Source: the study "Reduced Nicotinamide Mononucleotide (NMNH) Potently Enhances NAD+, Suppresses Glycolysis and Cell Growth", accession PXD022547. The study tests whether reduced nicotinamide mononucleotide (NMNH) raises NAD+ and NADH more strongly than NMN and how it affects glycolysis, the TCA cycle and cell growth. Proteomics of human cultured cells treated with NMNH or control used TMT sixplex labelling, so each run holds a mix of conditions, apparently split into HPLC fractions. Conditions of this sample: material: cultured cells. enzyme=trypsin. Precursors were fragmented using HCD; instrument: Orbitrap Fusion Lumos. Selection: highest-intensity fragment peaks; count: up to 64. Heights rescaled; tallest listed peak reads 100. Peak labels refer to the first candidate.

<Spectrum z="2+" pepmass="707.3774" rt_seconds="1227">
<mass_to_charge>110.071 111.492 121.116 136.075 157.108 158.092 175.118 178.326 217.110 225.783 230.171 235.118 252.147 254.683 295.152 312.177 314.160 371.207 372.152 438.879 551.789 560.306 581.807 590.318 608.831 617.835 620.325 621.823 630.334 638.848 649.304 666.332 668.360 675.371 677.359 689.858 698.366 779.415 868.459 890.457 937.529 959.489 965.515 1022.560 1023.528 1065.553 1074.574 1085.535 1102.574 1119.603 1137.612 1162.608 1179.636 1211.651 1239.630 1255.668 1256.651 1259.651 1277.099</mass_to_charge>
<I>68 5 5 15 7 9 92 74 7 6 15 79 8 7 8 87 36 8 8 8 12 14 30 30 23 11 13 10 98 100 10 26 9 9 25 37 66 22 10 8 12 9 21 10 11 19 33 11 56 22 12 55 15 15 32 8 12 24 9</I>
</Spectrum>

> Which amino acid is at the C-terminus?
Residue: arginine (R).

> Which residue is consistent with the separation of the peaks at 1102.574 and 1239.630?
Difference 137.056, in line with histidine (H) (residue mass 137.059).

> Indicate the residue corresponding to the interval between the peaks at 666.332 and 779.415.
Subtraction gives 113.083, which matches the residue mass of leucine or isoleucine (L/I) (113.084).

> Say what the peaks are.
y1	175.118
y2	312.177
y5	666.332
y6	779.415
y9	1179.636
y9^2	590.318
y10^2	638.848
b2	235.118
b9	1102.574
b9^2	551.789
b10	1239.630
b10^2	620.325
y1-H2O	157.108
y1-NH3	158.092
y2-NH3	295.152
y5-NH3	649.304
y8-NH3	1065.553
y9-NH3	1162.608
y9-NH3^2	581.807
y10-NH3	1259.651
y10-NH3^2	630.334
b2-H2O	217.110
b3-H2O	314.160
b9-NH3	1085.535
prec-H2O^2	698.366
immonium H	110.071

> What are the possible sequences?
HPPFRLPQEHR
Reliability: very high, 99%